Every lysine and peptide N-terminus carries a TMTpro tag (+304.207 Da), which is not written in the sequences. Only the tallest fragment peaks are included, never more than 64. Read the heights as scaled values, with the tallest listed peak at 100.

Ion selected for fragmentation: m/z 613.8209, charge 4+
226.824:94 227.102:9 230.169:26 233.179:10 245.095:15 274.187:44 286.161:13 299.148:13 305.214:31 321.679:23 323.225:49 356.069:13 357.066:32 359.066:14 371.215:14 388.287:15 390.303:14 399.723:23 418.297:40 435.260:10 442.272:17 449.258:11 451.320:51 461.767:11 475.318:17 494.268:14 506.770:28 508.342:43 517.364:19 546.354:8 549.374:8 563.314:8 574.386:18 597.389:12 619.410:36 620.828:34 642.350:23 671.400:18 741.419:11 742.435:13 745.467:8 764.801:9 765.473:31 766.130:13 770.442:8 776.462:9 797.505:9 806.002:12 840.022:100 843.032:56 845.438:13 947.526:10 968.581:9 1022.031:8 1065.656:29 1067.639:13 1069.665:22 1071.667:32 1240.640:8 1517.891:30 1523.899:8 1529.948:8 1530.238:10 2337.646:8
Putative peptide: HEAVGVDLDPEPM(+15.99)AYGK (99%)
PTMs: oxidation on M13
Elemental formula: C96[13C]14H172N22[15N]4O34S
Error: -2.3 ppm
Bonds covered: 13 of 16
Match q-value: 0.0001
Source protein: Methyltransferase (Bd0975, Q6MP88)
Species: Bdellovibrio bacteriovorus
Marked peaks: 451.320 y1 | 508.342 y2 | 671.400 y3 | 742.435 y4 | 442.272 b1 | 286.161 b2 2+ | 642.350 b3 | 321.679 b3 2+ | 741.419 b4 | 371.215 b4 2+ | 399.723 b5 2+ | 449.258 b6 2+ | 506.770 b7 2+ | 563.314 b8 2+ | 1240.640 b9 | 620.828 b9 2+ | 305.214 tag ion

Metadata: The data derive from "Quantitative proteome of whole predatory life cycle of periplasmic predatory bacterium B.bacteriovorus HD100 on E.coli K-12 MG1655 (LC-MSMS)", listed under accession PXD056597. Material from Bdellovibrio bacteriovorus HD100 was analysed. Sample conditions: strain: HD100 and K-12 MG1655; material: cell pellet; genotype: wild type; medium: Ca/HEPES buffer. Cleavage enzyme: trypsin. Instrument: Orbitrap Fusion Lumos.